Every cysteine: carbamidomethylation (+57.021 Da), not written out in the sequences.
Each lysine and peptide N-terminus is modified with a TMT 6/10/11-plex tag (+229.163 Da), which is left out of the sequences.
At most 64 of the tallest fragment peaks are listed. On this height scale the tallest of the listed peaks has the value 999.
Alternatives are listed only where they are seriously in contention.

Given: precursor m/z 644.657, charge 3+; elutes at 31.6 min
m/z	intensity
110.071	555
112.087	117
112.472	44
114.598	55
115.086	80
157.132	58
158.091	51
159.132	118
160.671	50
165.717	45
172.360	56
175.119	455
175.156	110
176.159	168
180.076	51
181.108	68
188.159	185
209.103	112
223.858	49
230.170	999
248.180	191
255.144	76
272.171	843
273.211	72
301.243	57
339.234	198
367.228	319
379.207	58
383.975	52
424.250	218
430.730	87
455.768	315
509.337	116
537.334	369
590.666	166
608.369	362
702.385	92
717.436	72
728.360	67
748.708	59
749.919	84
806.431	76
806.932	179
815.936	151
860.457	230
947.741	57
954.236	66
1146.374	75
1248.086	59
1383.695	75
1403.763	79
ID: HGLAHDEM[Oxidation]KS[Phospho]PR
Reliability: near certain
Calculated mass: 1930.9490 Da | Backbone bonds with an ion: 7 of 11 | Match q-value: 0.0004 | Precursor neutral mass: 1930.949 Da | Residues the ladder does not order: H5-D6, E7-S10
Fragment annotation: imm(H) 110.071; imm(R-NH3) 112.087; y1-NH3 158.091; y1 175.119; int AH-CO 181.108; int AH 209.103; intact tag 230.170; y2-NH3 255.144; y2 272.171; a1 339.234; b1 367.228; int GLAH 379.207; b2 424.250; b6²⁺ 430.730; a3 509.337; b3 537.334; b4 608.369; b6 860.457

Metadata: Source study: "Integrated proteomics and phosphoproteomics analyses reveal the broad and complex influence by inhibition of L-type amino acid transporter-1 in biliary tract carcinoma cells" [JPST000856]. Sample source (organism): Homo sapiens. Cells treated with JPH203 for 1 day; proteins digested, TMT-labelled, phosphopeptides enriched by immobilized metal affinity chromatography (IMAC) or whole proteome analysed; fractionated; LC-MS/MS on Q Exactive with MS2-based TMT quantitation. The sample: strain: KKU-100; material: biliary tract cancer cells; extract: IMAC phosphopeptide enrichment. The protease used was trypsin. Instrument: Q Exactive.